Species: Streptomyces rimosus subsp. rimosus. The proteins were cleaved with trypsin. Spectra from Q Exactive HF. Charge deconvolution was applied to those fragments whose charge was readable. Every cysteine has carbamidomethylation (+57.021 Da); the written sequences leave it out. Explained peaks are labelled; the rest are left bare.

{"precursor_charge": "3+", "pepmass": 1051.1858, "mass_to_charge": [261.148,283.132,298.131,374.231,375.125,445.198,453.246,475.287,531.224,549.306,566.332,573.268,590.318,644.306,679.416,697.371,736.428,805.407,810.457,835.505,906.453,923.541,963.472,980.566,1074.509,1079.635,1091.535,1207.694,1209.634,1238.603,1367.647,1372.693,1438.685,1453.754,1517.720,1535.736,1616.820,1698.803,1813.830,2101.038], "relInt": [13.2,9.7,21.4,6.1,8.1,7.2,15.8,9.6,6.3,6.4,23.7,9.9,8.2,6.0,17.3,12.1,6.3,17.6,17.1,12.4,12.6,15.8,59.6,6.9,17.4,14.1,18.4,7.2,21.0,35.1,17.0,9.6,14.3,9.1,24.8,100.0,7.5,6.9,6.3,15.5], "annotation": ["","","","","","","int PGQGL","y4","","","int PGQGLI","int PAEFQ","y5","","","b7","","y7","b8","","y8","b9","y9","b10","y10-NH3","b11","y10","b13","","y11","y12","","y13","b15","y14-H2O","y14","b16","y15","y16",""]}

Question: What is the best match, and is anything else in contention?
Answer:
- LMPGQGLIIGVGAMDYPAEFQGTSQDTLNK - 0.99

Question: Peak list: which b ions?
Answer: b7, b8, b9, b10, b11, b13, b15 and b16.